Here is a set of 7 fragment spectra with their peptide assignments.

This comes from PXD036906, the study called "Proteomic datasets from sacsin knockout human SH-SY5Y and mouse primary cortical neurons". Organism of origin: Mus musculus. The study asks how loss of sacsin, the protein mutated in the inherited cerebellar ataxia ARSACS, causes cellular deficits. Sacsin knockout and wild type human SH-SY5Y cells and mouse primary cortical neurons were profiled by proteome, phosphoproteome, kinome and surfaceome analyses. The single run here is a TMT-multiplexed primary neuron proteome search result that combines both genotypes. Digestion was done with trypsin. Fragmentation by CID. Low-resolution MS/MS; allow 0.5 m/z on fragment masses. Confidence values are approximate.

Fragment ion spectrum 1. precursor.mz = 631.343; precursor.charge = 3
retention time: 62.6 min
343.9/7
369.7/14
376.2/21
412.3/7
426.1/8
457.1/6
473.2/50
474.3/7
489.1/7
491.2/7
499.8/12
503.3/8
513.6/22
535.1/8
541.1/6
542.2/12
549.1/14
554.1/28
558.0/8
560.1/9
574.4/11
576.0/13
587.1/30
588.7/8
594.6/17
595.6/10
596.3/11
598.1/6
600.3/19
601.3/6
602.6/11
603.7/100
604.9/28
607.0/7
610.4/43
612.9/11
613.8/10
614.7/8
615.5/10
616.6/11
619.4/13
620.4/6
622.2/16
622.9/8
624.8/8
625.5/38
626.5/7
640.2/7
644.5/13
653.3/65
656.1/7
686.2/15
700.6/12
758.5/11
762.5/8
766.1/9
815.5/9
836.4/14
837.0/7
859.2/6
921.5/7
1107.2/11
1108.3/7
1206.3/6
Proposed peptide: [+229.1629]-GFGGSDDELVVNPK[+229.1629] (90%)
Share of listed intensity explained: 43% | Backbone bonds with an ion: 6 of 13 | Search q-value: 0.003 | Measured neutral mass: 1891.007 Da
Ion assignments:
343.9/7 [y4 2+]
369.7/14 [?]
376.2/21 [y1]
412.3/7 [?]
426.1/8 [?]
457.1/6 [?]
473.2/50 [y2]
474.3/7 [y2 isotope]
489.1/7 [?]
491.2/7 [b3]
499.8/12 [?]
503.3/8 [?]
513.6/22 [?]
535.1/8 [?]
541.1/6 [?]
542.2/12 [?]
549.1/14 [?]
554.1/28 [b9 2+]
558.0/8 [?]
560.1/9 [?]
574.4/11 [?]
576.0/13 [?]
587.1/30 [y3]
588.7/8 [?]
594.6/17 [b10-H2O 2+]
595.6/10 [?]
596.3/11 [?]
598.1/6 [?]
600.3/19 [?]
601.3/6 [?]
602.6/11 [?]
603.7/100 [b10 2+]
604.9/28 [?]
607.0/7 [?]
610.4/43 [?]
612.9/11 [?]
613.8/10 [?]
614.7/8 [?]
615.5/10 [?]
616.6/11 [?]
619.4/13 [?]
620.4/6 [?]
622.2/16 [?]
622.9/8 [?]
624.8/8 [?]
625.5/38 [prec-H2O 3+]
626.5/7 [?]
640.2/7 [?]
644.5/13 [b11-H2O 2+]
653.3/65 [b11 2+]
656.1/7 [?]
686.2/15 [y4]
700.6/12 [?]
758.5/11 [?]
762.5/8 [?]
766.1/9 [?]
815.5/9 [?]
836.4/14 [?]
837.0/7 [?]
859.2/6 [?]
921.5/7 [?]
1107.2/11 [?]
1108.3/7 [?]
1206.3/6 [b10]

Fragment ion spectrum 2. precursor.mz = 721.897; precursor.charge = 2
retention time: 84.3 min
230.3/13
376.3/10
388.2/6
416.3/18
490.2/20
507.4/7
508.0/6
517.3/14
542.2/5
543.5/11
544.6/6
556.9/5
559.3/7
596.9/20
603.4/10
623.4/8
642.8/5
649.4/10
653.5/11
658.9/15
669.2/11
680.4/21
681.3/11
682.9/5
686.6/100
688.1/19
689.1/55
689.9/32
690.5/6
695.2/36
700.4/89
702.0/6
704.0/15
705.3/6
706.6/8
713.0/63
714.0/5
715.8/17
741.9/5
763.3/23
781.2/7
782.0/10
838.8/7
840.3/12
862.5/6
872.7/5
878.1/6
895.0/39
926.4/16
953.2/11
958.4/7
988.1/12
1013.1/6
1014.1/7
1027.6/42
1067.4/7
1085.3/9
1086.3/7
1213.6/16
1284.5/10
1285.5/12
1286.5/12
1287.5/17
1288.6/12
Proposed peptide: [+229.1629]-WTYC[+57.0215]INK[+229.1629] (99%)
Share of listed intensity explained: 28% | Backbone bonds with an ion: 6 of 6 | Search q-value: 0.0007 | Measured neutral mass: 1441.779 Da
Ion assignments:
230.3/13 [?]
376.3/10 [y1]
388.2/6 [a1]
416.3/18 [b1]
490.2/20 [y2]
507.4/7 [?]
508.0/6 [?]
517.3/14 [b2]
542.2/5 [?]
543.5/11 [?]
544.6/6 [?]
556.9/5 [?]
559.3/7 [?]
596.9/20 [?]
603.4/10 [y3]
623.4/8 [?]
642.8/5 [?]
649.4/10 [?]
653.5/11 [?]
658.9/15 [?]
669.2/11 [?]
680.4/21 [b3]
681.3/11 [b3 isotope]
682.9/5 [?]
686.6/100 [?]
688.1/19 [?]
689.1/55 [?]
689.9/32 [?]
690.5/6 [?]
695.2/36 [?]
700.4/89 [?]
702.0/6 [?]
704.0/15 [?]
705.3/6 [?]
706.6/8 [?]
713.0/63 [prec-H2O 2+]
714.0/5 [?]
715.8/17 [?]
741.9/5 [?]
763.3/23 [y4]
781.2/7 [?]
782.0/10 [?]
838.8/7 [?]
840.3/12 [b4]
862.5/6 [?]
872.7/5 [?]
878.1/6 [?]
895.0/39 [?]
926.4/16 [y5]
953.2/11 [b5]
958.4/7 [?]
988.1/12 [?]
1013.1/6 [?]
1014.1/7 [?]
1027.6/42 [y6]
1067.4/7 [b6]
1085.3/9 [?]
1086.3/7 [?]
1213.6/16 [?]
1284.5/10 [?]
1285.5/12 [?]
1286.5/12 [?]
1287.5/17 [?]
1288.6/12 [?]

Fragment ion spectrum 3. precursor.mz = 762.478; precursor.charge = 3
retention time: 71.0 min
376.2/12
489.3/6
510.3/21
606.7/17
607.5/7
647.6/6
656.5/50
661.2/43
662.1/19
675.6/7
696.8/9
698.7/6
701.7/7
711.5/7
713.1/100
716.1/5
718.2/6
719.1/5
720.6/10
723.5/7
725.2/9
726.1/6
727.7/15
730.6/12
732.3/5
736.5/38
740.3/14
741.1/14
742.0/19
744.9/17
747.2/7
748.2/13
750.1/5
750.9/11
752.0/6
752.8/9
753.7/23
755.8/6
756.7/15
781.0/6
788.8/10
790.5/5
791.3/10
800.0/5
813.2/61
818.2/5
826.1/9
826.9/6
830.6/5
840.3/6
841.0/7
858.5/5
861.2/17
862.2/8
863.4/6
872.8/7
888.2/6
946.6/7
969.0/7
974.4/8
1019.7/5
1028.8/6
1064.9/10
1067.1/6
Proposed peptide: [+229.1629]-WK[+229.1629]QPLTVIVTPTSK[+229.1629] (90%)
Share of listed intensity explained: 40% | Backbone bonds with an ion: 5 of 13 | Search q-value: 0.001 | Measured neutral mass: 2284.412 Da
Ion assignments:
376.2/12 [y1]
489.3/6 [?]
510.3/21 [?]
606.7/17 [b6 2+]
607.5/7 [?]
647.6/6 [?]
656.5/50 [b7 2+]
661.2/43 [y4]
662.1/19 [y4 isotope]
675.6/7 [?]
696.8/9 [?]
698.7/6 [?]
701.7/7 [?]
711.5/7 [?]
713.1/100 [b8 2+]
716.1/5 [?]
718.2/6 [?]
719.1/5 [?]
720.6/10 [?]
723.5/7 [?]
725.2/9 [?]
726.1/6 [?]
727.7/15 [?]
730.6/12 [?]
732.3/5 [?]
736.5/38 [?]
740.3/14 [?]
741.1/14 [?]
742.0/19 [?]
744.9/17 [?]
747.2/7 [?]
748.2/13 [?]
750.1/5 [?]
750.9/11 [?]
752.0/6 [?]
752.8/9 [?]
753.7/23 [?]
755.8/6 [?]
756.7/15 [?]
781.0/6 [?]
788.8/10 [?]
790.5/5 [?]
791.3/10 [?]
800.0/5 [?]
813.2/61 [b10 2+]
818.2/5 [?]
826.1/9 [?]
826.9/6 [?]
830.6/5 [?]
840.3/6 [?]
841.0/7 [?]
858.5/5 [?]
861.2/17 [y6 or b11 2+]
862.2/8 [?]
863.4/6 [?]
872.8/7 [?]
888.2/6 [?]
946.6/7 [?]
969.0/7 [?]
974.4/8 [y7]
1019.7/5 [?]
1028.8/6 [?]
1064.9/10 [?]
1067.1/6 [?]

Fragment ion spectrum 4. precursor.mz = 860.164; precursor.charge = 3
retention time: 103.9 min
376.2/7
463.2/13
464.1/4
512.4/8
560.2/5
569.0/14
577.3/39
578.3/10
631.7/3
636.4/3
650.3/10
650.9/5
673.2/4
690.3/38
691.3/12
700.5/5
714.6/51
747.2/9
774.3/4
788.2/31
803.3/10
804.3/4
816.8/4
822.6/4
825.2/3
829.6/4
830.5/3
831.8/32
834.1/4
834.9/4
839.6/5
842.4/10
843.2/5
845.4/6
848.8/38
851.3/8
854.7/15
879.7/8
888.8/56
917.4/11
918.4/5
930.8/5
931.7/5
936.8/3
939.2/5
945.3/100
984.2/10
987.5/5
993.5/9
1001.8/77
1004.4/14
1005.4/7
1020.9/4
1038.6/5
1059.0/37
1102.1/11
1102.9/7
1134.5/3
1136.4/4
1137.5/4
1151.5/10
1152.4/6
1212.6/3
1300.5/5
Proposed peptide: [+229.1629]-RPIVEQALYQFSNLLNSK[+229.1629] (99%)
Share of listed intensity explained: 71% | Backbone bonds with an ion: 11 of 17 | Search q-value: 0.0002 | Measured neutral mass: 2577.470 Da
Ion assignments:
376.2/7 [y1]
463.2/13 [y2]
464.1/4 [y2 isotope]
512.4/8 [b7 2+]
560.2/5 [?]
569.0/14 [b8 2+]
577.3/39 [y3]
578.3/10 [?]
631.7/3 [?]
636.4/3 [?]
650.3/10 [b9 2+]
650.9/5 [?]
673.2/4 [?]
690.3/38 [y4]
691.3/12 [y4 isotope]
700.5/5 [?]
714.6/51 [b10 2+]
747.2/9 [?]
774.3/4 [?]
788.2/31 [b11 2+]
803.3/10 [y5]
804.3/4 [y5 isotope]
816.8/4 [?]
822.6/4 [?]
825.2/3 [?]
829.6/4 [?]
830.5/3 [?]
831.8/32 [b12 2+]
834.1/4 [?]
834.9/4 [?]
839.6/5 [?]
842.4/10 [?]
843.2/5 [?]
845.4/6 [?]
848.8/38 [?]
851.3/8 [?]
854.7/15 [?]
879.7/8 [?]
888.8/56 [b13 2+]
917.4/11 [y6]
918.4/5 [y6 isotope]
930.8/5 [?]
931.7/5 [?]
936.8/3 [?]
939.2/5 [?]
945.3/100 [b14 2+]
984.2/10 [?]
987.5/5 [?]
993.5/9 [?]
1001.8/77 [b15 2+]
1004.4/14 [y7]
1005.4/7 [?]
1020.9/4 [?]
1038.6/5 [?]
1059.0/37 [b16 2+]
1102.1/11 [b17 2+]
1102.9/7 [?]
1134.5/3 [y8-NH3]
1136.4/4 [?]
1137.5/4 [?]
1151.5/10 [y8]
1152.4/6 [y8 isotope]
1212.6/3 [?]
1300.5/5 [?]

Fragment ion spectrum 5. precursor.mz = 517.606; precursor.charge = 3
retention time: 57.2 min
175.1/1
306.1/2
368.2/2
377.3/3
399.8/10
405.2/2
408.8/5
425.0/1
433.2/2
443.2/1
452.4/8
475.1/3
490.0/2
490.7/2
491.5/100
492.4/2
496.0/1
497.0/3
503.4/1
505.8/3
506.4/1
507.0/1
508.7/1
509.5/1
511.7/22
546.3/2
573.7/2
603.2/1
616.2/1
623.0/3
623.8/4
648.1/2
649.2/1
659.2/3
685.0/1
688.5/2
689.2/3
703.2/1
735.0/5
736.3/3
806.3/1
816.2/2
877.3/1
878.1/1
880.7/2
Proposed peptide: [+229.1629]-ASVESLSQDVMR (99%)
Share of listed intensity explained: 26% | Backbone bonds with an ion: 3 of 11 | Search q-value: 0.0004 | Measured neutral mass: 1549.796 Da
Ion assignments:
175.1/1 [?]
306.1/2 [y2]
368.2/2 [y6 2+]
377.3/3 [?]
399.8/10 [b6-H2O 2+]
405.2/2 [?]
408.8/5 [b6 2+]
425.0/1 [?]
433.2/2 [?]
443.2/1 [?]
452.4/8 [b7 2+]
475.1/3 [?]
490.0/2 [?]
490.7/2 [?]
491.5/100 [?]
492.4/2 [?]
496.0/1 [?]
497.0/3 [?]
503.4/1 [?]
505.8/3 [?]
506.4/1 [?]
507.0/1 [?]
508.7/1 [?]
509.5/1 [?]
511.7/22 [prec-H2O 3+]
546.3/2 [?]
573.7/2 [?]
603.2/1 [?]
616.2/1 [?]
623.0/3 [?]
623.8/4 [?]
648.1/2 [y5]
649.2/1 [y5 isotope]
659.2/3 [?]
685.0/1 [?]
688.5/2 [?]
689.2/3 [?]
703.2/1 [?]
735.0/5 [y6]
736.3/3 [?]
806.3/1 [?]
816.2/2 [?]
877.3/1 [?]
878.1/1 [?]
880.7/2 [?]

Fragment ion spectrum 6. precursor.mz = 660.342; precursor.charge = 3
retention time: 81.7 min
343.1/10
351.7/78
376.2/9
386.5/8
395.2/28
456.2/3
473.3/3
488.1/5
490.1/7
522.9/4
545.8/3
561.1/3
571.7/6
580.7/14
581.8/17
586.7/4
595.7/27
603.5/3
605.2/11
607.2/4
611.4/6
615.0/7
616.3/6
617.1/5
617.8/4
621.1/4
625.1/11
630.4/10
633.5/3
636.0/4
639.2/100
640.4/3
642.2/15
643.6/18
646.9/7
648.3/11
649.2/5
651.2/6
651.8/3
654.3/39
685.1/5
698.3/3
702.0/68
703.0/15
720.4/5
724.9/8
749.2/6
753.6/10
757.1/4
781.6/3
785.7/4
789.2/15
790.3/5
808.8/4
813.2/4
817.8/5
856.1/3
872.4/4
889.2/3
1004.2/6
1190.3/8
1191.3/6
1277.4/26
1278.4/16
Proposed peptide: [+229.1629]-IIWSC[+57.0215]DWSPDNK[+229.1629] (99%)
Share of listed intensity explained: 68% | Backbone bonds with an ion: 10 of 11 | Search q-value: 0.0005 | Measured neutral mass: 1978.004 Da
Ion assignments:
343.1/10 [b1]
351.7/78 [y4 2+]
376.2/9 [y1]
386.5/8 [?]
395.2/28 [y5 2+]
456.2/3 [b2]
473.3/3 [?]
488.1/5 [y6 2+]
490.1/7 [y2]
522.9/4 [?]
545.8/3 [y7 2+]
561.1/3 [?]
571.7/6 [?]
580.7/14 [?]
581.8/17 [?]
586.7/4 [?]
595.7/27 [b7 2+]
603.5/3 [?]
605.2/11 [y3]
607.2/4 [?]
611.4/6 [?]
615.0/7 [?]
616.3/6 [?]
617.1/5 [?]
617.8/4 [?]
621.1/4 [?]
625.1/11 [?]
630.4/10 [b8-H2O 2+]
633.5/3 [?]
636.0/4 [?]
639.2/100 [b8 2+]
640.4/3 [?]
642.2/15 [b3]
643.6/18 [?]
646.9/7 [?]
648.3/11 [?]
649.2/5 [?]
651.2/6 [?]
651.8/3 [?]
654.3/39 [prec-H2O 3+]
685.1/5 [?]
698.3/3 [?]
702.0/68 [y4]
703.0/15 [y4 isotope]
720.4/5 [?]
724.9/8 [?]
749.2/6 [?]
753.6/10 [?]
757.1/4 [?]
781.6/3 [?]
785.7/4 [?]
789.2/15 [y5]
790.3/5 [y5 isotope]
808.8/4 [?]
813.2/4 [?]
817.8/5 [?]
856.1/3 [?]
872.4/4 [?]
889.2/3 [b5]
1004.2/6 [b6]
1190.3/8 [b7]
1191.3/6 [b7 isotope]
1277.4/26 [b8]
1278.4/16 [b8 isotope]

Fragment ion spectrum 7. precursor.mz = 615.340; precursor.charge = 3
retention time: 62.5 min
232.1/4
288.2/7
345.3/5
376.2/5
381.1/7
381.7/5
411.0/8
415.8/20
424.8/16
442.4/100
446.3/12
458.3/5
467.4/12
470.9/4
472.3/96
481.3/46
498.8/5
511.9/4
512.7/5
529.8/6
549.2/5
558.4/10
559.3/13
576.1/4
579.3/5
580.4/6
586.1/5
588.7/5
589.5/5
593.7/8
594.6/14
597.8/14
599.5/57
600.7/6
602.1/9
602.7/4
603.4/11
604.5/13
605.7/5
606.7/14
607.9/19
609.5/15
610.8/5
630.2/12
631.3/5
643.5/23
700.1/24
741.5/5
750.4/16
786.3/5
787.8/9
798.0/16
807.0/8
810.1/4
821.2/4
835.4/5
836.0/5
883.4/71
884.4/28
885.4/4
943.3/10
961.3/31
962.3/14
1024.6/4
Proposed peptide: [+229.1629]-HC[+57.0215]AYSLPGVALTLGR (99%)
Share of listed intensity explained: 57% | Backbone bonds with an ion: 11 of 14 | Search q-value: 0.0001 | Measured neutral mass: 1842.998 Da
Ion assignments:
232.1/4 [y2]
288.2/7 [?]
345.3/5 [y3]
376.2/5 [?]
381.1/7 [b4 2+]
381.7/5 [?]
411.0/8 [?]
415.8/20 [?]
424.8/16 [b5 2+]
442.4/100 [y9 2+]
446.3/12 [y4]
458.3/5 [?]
467.4/12 [?]
470.9/4 [?]
472.3/96 [?]
481.3/46 [b6 2+]
498.8/5 [y10 2+]
511.9/4 [?]
512.7/5 [?]
529.8/6 [b7 2+]
549.2/5 [?]
558.4/10 [b8 2+]
559.3/13 [y5]
576.1/4 [?]
579.3/5 [?]
580.4/6 [?]
586.1/5 [?]
588.7/5 [?]
589.5/5 [?]
593.7/8 [?]
594.6/14 [?]
597.8/14 [?]
599.5/57 [?]
600.7/6 [?]
602.1/9 [?]
602.7/4 [?]
603.4/11 [?]
604.5/13 [?]
605.7/5 [?]
606.7/14 [?]
607.9/19 [b9 2+]
609.5/15 [prec-H2O 3+]
610.8/5 [?]
630.2/12 [y6]
631.3/5 [y6 isotope]
643.5/23 [b10 2+]
700.1/24 [b11 2+]
741.5/5 [?]
750.4/16 [b12 2+]
786.3/5 [y8]
787.8/9 [?]
798.0/16 [b13-H2O 2+]
807.0/8 [b13 2+]
810.1/4 [?]
821.2/4 [?]
835.4/5 [b14 2+]
836.0/5 [?]
883.4/71 [y9]
884.4/28 [y9 isotope]
885.4/4 [?]
943.3/10 [b6-H2O]
961.3/31 [b6]
962.3/14 [b6 isotope]
1024.6/4 [?]